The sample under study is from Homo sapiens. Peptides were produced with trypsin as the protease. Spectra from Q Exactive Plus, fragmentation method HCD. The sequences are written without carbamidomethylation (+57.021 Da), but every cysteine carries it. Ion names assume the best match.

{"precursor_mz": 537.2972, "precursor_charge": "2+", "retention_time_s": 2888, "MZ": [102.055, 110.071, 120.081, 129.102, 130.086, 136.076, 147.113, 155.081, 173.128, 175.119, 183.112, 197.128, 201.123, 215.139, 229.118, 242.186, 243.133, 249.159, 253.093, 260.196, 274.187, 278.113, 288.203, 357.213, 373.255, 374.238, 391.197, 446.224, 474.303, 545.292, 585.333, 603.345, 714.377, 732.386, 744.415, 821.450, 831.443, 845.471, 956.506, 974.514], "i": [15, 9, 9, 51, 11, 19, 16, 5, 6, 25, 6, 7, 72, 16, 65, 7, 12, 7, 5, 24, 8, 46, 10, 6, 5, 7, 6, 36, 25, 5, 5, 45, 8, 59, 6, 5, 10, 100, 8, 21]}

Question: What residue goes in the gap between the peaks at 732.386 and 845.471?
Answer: The gap amounts to 113.085; the matching residue is leucine or isoleucine (L/I) at residue mass 113.084.

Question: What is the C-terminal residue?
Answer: Residue: arginine (R).

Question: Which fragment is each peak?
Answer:
175.119 y1
274.187 y2
373.255 y3
474.303 y4
603.345 y5
732.386 y6
845.471 y7
974.514 y8
229.118 b2
585.333 y5-H2O
714.377 y6-H2O
956.506 y8-H2O
201.123 a2
215.139 int EL-CO
243.133 int EL
102.055 imm E

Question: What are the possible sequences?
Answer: VELEETVVR 99%